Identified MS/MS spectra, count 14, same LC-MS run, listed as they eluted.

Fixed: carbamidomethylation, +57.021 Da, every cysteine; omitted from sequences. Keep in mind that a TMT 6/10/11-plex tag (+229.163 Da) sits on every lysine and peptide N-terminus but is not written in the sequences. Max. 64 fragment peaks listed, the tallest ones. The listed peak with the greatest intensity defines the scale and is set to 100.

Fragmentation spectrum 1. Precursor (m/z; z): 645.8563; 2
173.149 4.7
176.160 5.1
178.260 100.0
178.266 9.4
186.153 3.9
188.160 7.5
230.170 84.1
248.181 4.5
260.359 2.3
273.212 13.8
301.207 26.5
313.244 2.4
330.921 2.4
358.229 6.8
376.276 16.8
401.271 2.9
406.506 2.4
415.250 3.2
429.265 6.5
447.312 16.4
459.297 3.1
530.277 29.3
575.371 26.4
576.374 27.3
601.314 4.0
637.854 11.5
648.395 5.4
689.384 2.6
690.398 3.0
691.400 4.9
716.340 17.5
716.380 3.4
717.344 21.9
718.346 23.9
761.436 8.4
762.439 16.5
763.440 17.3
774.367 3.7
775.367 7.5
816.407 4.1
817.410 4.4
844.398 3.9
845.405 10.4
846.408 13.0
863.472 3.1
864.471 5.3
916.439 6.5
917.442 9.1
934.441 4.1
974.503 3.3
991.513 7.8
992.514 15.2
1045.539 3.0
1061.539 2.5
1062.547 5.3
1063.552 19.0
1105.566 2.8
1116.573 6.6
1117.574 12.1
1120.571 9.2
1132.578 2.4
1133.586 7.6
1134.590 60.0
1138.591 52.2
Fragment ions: 376.276 is y1 | 447.312 is y2 | 575.371 is y4 | 690.398 is y5 | 761.436 is y6 | 301.207 is b1 | 358.229 is b2 | 415.250 is b3 | 530.277 is b4 | 601.314 is b5 | 716.340 is b6 | 844.398 is b8 | 273.212 is a1 | 816.407 is a8 | 230.170 is tag ion | 817.410 is a8 M+1
ID: AGGDADGAAK
Probability correct: 0.99
Mods: only the fixed ones | Mass error: -0.1 ppm | Bonds covered: 8 of 9 | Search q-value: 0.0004 | Neutral mass: 1289.698 Da | Order not shown by the fragments: G7-A8

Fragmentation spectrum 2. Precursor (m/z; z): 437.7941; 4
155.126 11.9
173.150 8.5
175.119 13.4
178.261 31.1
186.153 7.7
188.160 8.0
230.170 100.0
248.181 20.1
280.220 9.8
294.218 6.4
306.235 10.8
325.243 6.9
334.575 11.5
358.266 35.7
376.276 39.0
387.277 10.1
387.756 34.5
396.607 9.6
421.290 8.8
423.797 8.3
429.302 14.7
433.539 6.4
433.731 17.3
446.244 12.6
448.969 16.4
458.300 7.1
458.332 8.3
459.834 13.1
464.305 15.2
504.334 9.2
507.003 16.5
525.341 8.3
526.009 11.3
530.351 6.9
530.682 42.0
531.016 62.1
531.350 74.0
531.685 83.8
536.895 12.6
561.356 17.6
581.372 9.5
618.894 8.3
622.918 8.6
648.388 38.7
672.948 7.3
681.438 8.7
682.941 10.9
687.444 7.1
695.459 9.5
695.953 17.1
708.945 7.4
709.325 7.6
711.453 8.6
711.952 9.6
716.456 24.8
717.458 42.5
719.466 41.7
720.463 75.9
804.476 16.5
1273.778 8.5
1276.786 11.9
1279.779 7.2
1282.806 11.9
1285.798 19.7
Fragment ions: 376.276 is y1 | 504.334 is y2 | 561.356 is y3 | 648.388 is y4 | 804.476 is y6 | 581.372 is y7 2+ | 294.218 is b1 2+ | 334.575 is b3 3+ | 396.607 is b5 3+ | 622.918 is b6 2+ | 458.300 is b7 3+ | 358.266 is y1-H2O | 433.539 is prec-NH3 4+ | 230.170 is tag ion
ID: KKGVSGQK
Probability correct: 0.90
Mods: only the fixed ones | Mass error: -1.0 ppm | Bonds covered: 7 of 7 | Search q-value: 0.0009 | Neutral mass: 1747.147 Da | Order not shown by the fragments: none

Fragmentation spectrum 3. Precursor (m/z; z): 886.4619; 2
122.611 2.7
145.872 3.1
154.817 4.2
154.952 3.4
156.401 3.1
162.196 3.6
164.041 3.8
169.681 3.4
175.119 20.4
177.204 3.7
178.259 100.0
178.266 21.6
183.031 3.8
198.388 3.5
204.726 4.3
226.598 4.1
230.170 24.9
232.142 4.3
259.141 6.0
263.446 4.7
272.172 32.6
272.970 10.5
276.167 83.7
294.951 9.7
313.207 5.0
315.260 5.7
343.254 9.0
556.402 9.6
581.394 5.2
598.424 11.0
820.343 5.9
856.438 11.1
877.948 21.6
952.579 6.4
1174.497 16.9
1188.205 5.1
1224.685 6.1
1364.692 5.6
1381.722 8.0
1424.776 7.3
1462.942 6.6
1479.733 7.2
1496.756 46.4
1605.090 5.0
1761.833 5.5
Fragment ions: 175.119 is y1 | 276.167 is y2 | 820.343 is y7 | 1174.497 is y11 | 343.254 is b1 | 598.424 is b3 | 952.579 is b7 | 1381.722 is b11 | 1496.756 is b12 | 259.141 is y2-NH3 | 581.394 is b3-NH3 | 1364.692 is b11-NH3 | 1479.733 is b12-NH3 | 315.260 is a1 | 877.948 is prec-NH3 2+ | 230.170 is tag ion
ID: IVRPGAEGNEEDTR
Probability correct: 0.90
Mods: only the fixed ones | Mass error: +1.6 ppm | Bonds covered: 6 of 13 | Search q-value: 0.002 | Neutral mass: 1770.909 Da | Order not shown by the fragments: V2-R3, P4-E7, G8-E11

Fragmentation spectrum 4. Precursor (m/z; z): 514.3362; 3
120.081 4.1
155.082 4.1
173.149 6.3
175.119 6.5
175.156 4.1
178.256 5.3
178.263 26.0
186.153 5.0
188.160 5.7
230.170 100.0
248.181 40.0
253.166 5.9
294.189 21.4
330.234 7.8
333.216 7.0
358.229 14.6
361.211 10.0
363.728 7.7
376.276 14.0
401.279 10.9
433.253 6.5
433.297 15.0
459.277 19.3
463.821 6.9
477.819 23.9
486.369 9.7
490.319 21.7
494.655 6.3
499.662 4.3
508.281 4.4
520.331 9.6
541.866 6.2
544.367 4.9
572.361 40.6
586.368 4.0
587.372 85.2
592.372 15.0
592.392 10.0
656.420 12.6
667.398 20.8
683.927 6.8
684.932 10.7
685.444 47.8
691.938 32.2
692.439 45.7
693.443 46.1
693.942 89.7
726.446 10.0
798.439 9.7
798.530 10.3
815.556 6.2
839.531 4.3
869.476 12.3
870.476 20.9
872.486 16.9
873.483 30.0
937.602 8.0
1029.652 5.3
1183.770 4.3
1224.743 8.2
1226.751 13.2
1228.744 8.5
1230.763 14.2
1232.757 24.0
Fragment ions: 376.276 is y1 | 433.297 is y2 | 490.319 is y3 | 587.372 is y4 | 294.189 is y4 2+ | 541.866 is y8 2+ | 1183.770 is y9 | 592.392 is y9 2+ | 358.229 is b1 | 459.277 is b2 | 572.361 is b3 | 685.444 is b4 | 798.530 is b5 | 477.819 is b6 2+ | 726.446 is y5-NH3 | 363.728 is y5-NH3 2+ | 839.531 is y6-NH3 | 937.602 is b6-NH3 | 330.234 is a1 | 544.367 is a3 | 230.170 is tag ion
ID: QTLLLRPGGK
Probability correct: 0.99
Mods: only the fixed ones | Mass error: +0.1 ppm | Bonds covered: 9 of 9 | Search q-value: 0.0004 | Species: Cricetulus griseus | Neutral mass: 1539.987 Da | Order not shown by the fragments: none

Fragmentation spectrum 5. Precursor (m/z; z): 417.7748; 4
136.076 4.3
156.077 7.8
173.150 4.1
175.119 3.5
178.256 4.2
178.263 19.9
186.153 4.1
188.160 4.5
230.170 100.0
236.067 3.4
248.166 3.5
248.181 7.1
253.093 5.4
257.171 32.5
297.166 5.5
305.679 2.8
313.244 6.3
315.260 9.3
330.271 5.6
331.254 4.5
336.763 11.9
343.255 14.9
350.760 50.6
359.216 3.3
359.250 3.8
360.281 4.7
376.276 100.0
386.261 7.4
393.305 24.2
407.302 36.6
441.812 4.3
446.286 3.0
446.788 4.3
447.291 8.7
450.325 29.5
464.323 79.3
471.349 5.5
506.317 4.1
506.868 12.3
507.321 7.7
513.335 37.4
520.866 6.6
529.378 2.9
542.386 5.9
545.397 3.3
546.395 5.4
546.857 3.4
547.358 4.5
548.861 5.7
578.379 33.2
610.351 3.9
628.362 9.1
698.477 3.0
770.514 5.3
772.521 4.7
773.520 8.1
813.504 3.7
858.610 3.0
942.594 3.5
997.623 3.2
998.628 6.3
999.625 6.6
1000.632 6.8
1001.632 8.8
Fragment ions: 376.276 is y1 | 513.335 is y2 | 257.171 is y2 2+ | 628.362 is y3 | 343.255 is b1 | 350.760 is b2 2+ | 407.302 is b3 2+ | 464.323 is b4 2+ | 520.866 is b5 2+ | 578.379 is b6 2+ | 359.250 is y1-NH3 | 610.351 is y3-H2O | 305.679 is y3-H2O 2+ | 315.260 is a1 | 253.093 is DH internal | 471.349 is KL internal | 698.477 is KLNL internal | 230.170 is tag ion
ID: LKLNLDHK
Probability correct: 0.99
Mods: only the fixed ones | Mass error: -0.1 ppm | Bonds covered: 7 of 7 | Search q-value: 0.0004 | Neutral mass: 1667.070 Da | Order not shown by the fragments: none

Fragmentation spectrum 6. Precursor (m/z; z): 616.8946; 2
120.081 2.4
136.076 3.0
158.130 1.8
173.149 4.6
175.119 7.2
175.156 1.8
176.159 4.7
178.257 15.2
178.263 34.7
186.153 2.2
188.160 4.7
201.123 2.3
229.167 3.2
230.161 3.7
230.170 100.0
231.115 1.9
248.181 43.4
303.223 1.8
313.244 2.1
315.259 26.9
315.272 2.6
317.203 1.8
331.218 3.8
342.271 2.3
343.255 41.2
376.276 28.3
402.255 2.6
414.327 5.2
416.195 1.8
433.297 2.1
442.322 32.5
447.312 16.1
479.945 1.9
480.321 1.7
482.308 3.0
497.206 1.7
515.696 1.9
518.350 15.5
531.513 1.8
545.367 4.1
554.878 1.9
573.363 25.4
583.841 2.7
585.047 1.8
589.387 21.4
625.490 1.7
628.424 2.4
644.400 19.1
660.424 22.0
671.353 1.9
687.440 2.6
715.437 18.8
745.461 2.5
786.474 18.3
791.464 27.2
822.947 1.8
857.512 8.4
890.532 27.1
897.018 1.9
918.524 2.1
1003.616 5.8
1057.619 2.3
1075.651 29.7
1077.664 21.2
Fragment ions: 376.276 is y1 | 447.312 is y2 | 518.350 is y3 | 589.387 is y4 | 660.424 is y5 | 791.464 is y6 | 890.532 is y7 | 343.255 is b1 | 442.322 is b2 | 573.363 is b3 | 644.400 is b4 | 715.437 is b5 | 786.474 is b6 | 857.512 is b7 | 315.259 is a1 | 414.327 is a2 | 545.367 is a3 | 687.440 is a5 | 231.115 is VM internal | 230.170 is tag ion
ID: IVMAAAAK
Probability correct: 0.99
Mods: only the fixed ones | Mass error: +1.5 ppm | Bonds covered: 7 of 7 | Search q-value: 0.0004 | Neutral mass: 1231.775 Da | Order not shown by the fragments: none

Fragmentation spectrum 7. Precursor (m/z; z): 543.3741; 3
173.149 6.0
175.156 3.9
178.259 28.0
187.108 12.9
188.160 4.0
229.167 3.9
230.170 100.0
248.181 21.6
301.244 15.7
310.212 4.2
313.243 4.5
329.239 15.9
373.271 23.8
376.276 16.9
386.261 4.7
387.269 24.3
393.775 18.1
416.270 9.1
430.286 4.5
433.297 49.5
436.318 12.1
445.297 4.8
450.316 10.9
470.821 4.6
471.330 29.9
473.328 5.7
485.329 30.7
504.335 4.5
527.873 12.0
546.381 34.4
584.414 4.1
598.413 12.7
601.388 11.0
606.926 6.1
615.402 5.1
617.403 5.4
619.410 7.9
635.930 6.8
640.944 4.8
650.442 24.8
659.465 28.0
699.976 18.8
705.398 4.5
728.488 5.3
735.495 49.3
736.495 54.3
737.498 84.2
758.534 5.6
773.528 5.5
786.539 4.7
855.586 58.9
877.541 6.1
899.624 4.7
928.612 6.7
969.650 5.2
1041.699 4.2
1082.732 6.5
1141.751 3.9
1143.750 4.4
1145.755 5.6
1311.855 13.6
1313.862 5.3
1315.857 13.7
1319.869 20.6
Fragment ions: 376.276 is y1 | 433.297 is y2 | 546.381 is y3 | 659.465 is y4 | 758.534 is y5 | 855.586 is y6 | 606.926 is y7 2+ | 650.442 is y8 2+ | 329.239 is b1 | 416.270 is b2 | 773.528 is b3 | 387.269 is b3 2+ | 969.650 is b5 | 485.329 is b5 2+ | 1082.732 is b6 | 598.413 is b7 2+ | 301.244 is a1 | 310.212 is PVL internal | 230.170 is tag ion
ID: VSKPVLLGK
Probability correct: 0.99
Mods: only the fixed ones | Mass error: -0.0 ppm | Bonds covered: 8 of 8 | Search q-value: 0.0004 | Species: Cricetulus griseus | Neutral mass: 1627.100 Da | Order not shown by the fragments: none

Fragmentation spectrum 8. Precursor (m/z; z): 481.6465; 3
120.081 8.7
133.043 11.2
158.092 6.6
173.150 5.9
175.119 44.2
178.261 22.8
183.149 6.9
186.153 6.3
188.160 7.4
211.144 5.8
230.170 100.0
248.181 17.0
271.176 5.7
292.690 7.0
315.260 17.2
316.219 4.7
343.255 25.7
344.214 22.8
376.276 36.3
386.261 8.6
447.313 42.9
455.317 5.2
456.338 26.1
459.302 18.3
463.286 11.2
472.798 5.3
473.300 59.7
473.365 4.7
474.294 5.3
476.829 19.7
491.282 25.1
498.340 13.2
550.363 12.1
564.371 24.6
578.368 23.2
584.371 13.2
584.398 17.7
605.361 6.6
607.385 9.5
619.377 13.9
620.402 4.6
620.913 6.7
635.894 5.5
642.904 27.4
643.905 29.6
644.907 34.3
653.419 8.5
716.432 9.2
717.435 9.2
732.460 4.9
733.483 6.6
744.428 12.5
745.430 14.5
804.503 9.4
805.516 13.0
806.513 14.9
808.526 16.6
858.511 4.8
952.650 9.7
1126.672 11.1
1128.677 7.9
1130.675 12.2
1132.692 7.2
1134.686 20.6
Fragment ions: 175.119 is y1 | 498.340 is y4 | 952.650 is y6 | 476.829 is y6 2+ | 550.363 is y7 2+ | 344.214 is b1 | 491.282 is b2 | 473.300 is b4 2+ | 578.368 is b6 2+ | 158.092 is y1-NH3 | 271.176 is y2-NH3 | 316.219 is a1 | 463.286 is a2 | 120.081 is Imm-F | 230.170 is tag ion
ID: NFPKPLLR
Probability correct: 0.99
Mods: only the fixed ones | Mass error: +0.1 ppm | Bonds covered: 5 of 7 | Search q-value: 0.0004 | Neutral mass: 1441.918 Da | Order not shown by the fragments: P3-K4, P5-L6

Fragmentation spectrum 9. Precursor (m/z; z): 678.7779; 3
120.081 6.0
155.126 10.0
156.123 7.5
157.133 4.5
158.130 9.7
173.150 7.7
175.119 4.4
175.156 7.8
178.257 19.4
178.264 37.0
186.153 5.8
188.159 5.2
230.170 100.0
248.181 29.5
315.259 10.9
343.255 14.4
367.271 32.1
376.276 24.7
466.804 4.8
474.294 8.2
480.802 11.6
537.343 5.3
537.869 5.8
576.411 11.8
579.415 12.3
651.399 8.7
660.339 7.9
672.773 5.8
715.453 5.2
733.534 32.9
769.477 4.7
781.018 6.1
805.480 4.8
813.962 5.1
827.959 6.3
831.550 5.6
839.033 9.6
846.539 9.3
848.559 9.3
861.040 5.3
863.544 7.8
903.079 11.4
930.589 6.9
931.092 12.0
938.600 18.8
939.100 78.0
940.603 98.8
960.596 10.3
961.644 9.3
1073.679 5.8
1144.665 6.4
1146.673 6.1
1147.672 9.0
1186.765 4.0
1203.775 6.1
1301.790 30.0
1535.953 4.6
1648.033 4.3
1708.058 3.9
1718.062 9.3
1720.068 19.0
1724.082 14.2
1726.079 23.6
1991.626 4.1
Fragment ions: 376.276 is y1 | 733.534 is y2 | 367.271 is y2 2+ | 848.559 is y3 | 961.644 is y4 | 537.869 is y5 2+ | 1203.775 is y6 | 781.018 is y7 2+ | 846.539 is y8 2+ | 343.255 is b1 | 474.294 is b2 | 831.550 is b3 | 960.596 is b4 | 480.802 is b4 2+ | 1073.679 is b5 | 537.343 is b5 2+ | 1186.765 is b6 | 1301.790 is b7 | 651.399 is b7 2+ | 315.259 is a1 | 672.773 is prec-H2O 3+ | 230.170 is tag ion
ID: LMKEILDKK
Probability correct: 0.99
Mods: only the fixed ones | Mass error: +1.2 ppm | Bonds covered: 8 of 8 | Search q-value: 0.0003 | Neutral mass: 2033.312 Da | Order not shown by the fragments: none

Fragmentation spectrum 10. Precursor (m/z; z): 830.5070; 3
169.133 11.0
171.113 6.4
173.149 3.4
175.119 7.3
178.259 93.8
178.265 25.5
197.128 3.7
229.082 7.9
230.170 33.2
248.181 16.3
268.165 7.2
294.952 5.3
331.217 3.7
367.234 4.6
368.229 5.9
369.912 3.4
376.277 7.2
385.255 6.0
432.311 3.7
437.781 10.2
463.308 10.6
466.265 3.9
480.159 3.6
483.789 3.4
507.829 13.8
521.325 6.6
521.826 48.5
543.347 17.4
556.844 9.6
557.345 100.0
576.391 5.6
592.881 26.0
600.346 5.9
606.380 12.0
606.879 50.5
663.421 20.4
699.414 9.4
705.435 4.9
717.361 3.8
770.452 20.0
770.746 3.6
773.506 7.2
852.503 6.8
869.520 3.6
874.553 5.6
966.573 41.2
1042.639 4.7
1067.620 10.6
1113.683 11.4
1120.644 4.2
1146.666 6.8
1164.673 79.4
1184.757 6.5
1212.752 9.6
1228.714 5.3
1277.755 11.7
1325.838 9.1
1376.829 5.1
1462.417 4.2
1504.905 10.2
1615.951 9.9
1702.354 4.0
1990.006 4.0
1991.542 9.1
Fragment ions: 175.119 is y1 | 385.255 is y3 | 600.346 is y5 | 699.414 is y6 | 770.452 is y7 | 869.520 is y8 | 966.573 is y9 | 483.789 is y9 2+ | 1067.620 is y10 | 1164.673 is y11 | 1277.755 is y12 | 1376.829 is y13 | 1615.951 is y16 | 773.506 is b2 | 874.553 is b3 | 437.781 is b3 2+ | 1042.639 is b5 | 521.826 is b5 2+ | 1113.683 is b6 | 557.345 is b6 2+ | 1212.752 is b7 | 606.879 is b7 2+ | 1325.838 is b8 | 663.421 is b8 2+ | 368.229 is y3-NH3 | 1146.666 is y11-H2O | 1184.757 is a7 | 169.133 is PV-CO internal | 171.113 is AV internal | 197.128 is PV internal | 268.165 is PVA internal | 367.234 is PVAV internal | 466.265 is PTPVA internal | 230.170 is tag ion
ID: WKTPAAVLPTPVAVSQPIR
Probability correct: 0.99
Mods: only the fixed ones | Mass error: +2.3 ppm | Bonds covered: 14 of 18 | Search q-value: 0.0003 | Neutral mass: 2488.499 Da | Order not shown by the fragments: W1-K2, P4-A5, S15-Q16, P17-I18

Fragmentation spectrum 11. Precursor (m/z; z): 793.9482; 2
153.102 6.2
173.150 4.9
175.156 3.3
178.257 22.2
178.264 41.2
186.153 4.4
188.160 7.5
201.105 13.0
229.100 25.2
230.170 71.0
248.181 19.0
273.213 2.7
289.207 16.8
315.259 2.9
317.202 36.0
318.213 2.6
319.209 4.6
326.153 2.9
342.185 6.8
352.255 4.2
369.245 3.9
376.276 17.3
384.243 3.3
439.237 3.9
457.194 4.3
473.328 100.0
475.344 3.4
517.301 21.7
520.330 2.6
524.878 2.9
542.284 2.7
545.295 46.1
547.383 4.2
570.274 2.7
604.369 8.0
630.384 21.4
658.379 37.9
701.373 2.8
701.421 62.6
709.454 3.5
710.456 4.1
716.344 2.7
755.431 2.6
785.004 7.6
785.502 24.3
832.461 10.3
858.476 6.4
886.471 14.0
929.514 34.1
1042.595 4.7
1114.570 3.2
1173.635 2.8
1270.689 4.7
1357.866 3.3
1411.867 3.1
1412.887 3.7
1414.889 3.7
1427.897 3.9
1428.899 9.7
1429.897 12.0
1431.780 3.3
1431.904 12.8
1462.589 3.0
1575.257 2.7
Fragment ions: 376.276 is y1 | 473.328 is y2 | 604.369 is y3 | 701.421 is y4 | 832.461 is y5 | 929.514 is y6 | 1042.595 is y7 | 1173.635 is y8 | 1270.689 is y9 | 317.202 is b1 | 545.295 is b3 | 658.379 is b4 | 755.431 is b5 | 886.471 is b6 | 1114.570 is b8 | 289.207 is a1 | 517.301 is a3 | 630.384 is a4 | 858.476 is a6 | 201.105 is PM-CO internal | 229.100 is PM internal | 326.153 is PMP internal | 342.185 is PML internal | 439.237 is PMLP internal | 457.194 is PMPM internal | 570.274 is PMLPM internal | 230.170 is tag ion
ID: SPMLPMPMPK
Probability correct: 0.99
Mods: only the fixed ones | Mass error: +1.2 ppm | Bonds covered: 9 of 9 | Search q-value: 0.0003 | Species: Cricetulus griseus | Neutral mass: 1585.882 Da | Order not shown by the fragments: none

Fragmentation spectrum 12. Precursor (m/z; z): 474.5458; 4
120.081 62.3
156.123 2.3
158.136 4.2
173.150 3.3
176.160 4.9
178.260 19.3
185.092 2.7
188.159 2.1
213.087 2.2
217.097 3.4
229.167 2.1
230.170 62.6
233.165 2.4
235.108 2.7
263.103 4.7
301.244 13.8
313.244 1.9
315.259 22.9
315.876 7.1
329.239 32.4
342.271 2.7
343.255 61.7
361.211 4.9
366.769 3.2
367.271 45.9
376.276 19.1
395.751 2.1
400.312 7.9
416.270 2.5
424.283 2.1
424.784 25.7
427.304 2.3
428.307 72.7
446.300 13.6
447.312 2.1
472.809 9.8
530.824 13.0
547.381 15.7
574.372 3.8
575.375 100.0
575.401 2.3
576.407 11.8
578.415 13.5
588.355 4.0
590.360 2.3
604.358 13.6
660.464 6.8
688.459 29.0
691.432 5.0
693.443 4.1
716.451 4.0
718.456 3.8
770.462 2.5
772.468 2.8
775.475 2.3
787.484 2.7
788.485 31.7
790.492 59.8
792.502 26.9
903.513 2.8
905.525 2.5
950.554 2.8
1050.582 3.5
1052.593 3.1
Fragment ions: 376.276 is y1 | 367.271 is y2 2+ | 424.784 is y3 2+ | 315.876 is y4 3+ | 530.824 is y5 2+ | 604.358 is y6 2+ | 329.239 is b1 | 428.307 is b2 | 575.375 is b3 | 688.459 is b4 | 950.554 is b6 | 416.270 is y3-NH3 2+ | 301.244 is a1 | 400.312 is a2 | 547.381 is a3 | 660.464 is a4 | 185.092 is DP-CO internal | 213.087 is DP internal | 235.108 is FD-CO internal | 263.103 is FD internal | 120.081 is Imm-F | 230.170 is tag ion
ID: VVFIFDPDKK
Probability correct: 0.99
Mods: only the fixed ones | Mass error: +0.2 ppm | Bonds covered: 9 of 9 | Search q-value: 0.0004 | Neutral mass: 1894.154 Da | Order not shown by the fragments: none

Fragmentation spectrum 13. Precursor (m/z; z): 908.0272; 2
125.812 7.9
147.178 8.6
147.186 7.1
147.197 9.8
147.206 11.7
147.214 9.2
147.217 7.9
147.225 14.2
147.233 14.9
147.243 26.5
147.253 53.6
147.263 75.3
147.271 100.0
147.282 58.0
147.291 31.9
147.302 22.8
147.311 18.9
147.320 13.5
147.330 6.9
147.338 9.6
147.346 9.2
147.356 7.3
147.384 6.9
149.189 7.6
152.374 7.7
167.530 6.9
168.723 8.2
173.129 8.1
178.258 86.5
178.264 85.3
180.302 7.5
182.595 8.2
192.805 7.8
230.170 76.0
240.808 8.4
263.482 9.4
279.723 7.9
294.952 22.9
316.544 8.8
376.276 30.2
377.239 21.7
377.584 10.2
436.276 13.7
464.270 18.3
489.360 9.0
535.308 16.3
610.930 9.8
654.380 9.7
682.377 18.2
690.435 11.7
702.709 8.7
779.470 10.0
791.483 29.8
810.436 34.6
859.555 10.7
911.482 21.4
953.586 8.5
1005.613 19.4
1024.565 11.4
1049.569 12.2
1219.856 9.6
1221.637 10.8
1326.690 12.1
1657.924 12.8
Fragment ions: 376.276 is y1 | 489.360 is y2 | 690.435 is y4 | 791.483 is y5 | 1005.613 is y7 | 377.239 is b1 | 464.270 is b2 | 535.308 is b3 | 682.377 is b4 | 810.436 is b5 | 911.482 is b6 | 1024.565 is b7 | 1326.690 is b10 | 436.276 is a2 | 654.380 is a4 | 230.170 is tag ion
ID: FSAFQTITSNIK
Probability correct: 0.99
Mods: only the fixed ones | Mass error: +3.0 ppm | Bonds covered: 10 of 11 | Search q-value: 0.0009 | Neutral mass: 1814.040 Da | Order not shown by the fragments: S9-N10

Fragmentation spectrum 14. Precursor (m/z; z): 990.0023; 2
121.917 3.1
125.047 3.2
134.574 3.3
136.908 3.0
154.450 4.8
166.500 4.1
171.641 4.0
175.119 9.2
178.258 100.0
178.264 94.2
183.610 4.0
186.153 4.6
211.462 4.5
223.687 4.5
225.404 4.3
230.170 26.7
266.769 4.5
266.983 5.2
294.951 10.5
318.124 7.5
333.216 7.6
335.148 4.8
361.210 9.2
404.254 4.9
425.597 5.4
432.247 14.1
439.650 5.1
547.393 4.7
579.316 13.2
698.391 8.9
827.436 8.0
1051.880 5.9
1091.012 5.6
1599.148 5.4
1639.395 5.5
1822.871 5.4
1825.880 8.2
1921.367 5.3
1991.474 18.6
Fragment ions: 175.119 is y1 | 335.148 is y2 | 361.210 is b1 | 432.247 is b2 | 579.316 is b3 | 827.436 is b5 | 318.124 is y2-NH3 | 333.216 is a1 | 404.254 is a2 | 230.170 is tag ion
ID: MAFFTYPTLTEICR
Probability correct: 0.90
Mods: only the fixed ones | Mass error: +0.3 ppm | Bonds covered: 6 of 13 | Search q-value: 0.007 | Species: Cricetulus griseus | Neutral mass: 1977.990 Da | Order not shown by the fragments: F4-T5, Y6-I12

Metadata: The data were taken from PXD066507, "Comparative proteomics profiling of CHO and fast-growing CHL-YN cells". Sampled organism(s): Cricetulus griseus. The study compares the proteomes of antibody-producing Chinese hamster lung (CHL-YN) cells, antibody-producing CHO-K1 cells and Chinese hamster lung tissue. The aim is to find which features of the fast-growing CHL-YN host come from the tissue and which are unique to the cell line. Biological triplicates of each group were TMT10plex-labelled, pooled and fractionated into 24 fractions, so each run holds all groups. Sample details: tmt channels: CHO-K1-IgG cells, CHL-YN-IgG cells, lung tissue (triplicates); fraction: 23. Digestion of the proteins employed trypsin. Fragmentation by HCD; spectra measured on Orbitrap Fusion Lumos.